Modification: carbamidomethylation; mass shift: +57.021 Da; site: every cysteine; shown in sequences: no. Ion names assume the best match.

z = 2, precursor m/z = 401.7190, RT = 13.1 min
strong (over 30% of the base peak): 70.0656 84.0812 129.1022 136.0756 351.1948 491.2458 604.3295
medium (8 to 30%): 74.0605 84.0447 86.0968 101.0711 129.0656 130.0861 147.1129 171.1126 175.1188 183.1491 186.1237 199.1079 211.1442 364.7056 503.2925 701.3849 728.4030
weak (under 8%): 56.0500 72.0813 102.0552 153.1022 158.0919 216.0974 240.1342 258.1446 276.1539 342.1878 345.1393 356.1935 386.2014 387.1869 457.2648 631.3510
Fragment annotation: 147.1129 [y1 +K]; 276.1539 [y2 +E]; 491.2458 [y4 +SQ]; 604.3295 [y5 +L]; 701.3849 [y6 +P]; 351.1948 [y6++]; 199.1079 [b2 +TP]; 129.1022 [y1-H2O]; 130.0861 [y1-NH3]; 258.1446 [y2-H2O]; 386.2014 [y3-H2O]; 387.1869 [y3-NH3]; 342.1878 [y6-H2O++]; 74.0605 [a1]; 171.1126 [a2]; 183.1491 [internal-PL-CO]; 211.1442 [internal-PL]; 216.0974 [internal-SQ]; 345.1393 [internal-SQE]; 70.0656 [immonium P]; 84.0447 [immonium E-H2O]; 84.0812 [immonium K-NH3]; 86.0968 [immonium L/I]; 101.0711 [immonium Q]; 102.0552 [immonium E]
Shortlist:
1. TPLSQEK, 0.99
Molecular formula: C34H59N9O13
Calculated mass: 801.4232 Da
Explained intensity: 79%
Residues whose order the peaks leave open: S4-Q5

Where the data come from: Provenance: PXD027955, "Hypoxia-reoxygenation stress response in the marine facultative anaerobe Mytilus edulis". The sample comes from Mytilus edulis. The proteins had been digested by trypsin. Acquisition instrument: Q Exactive.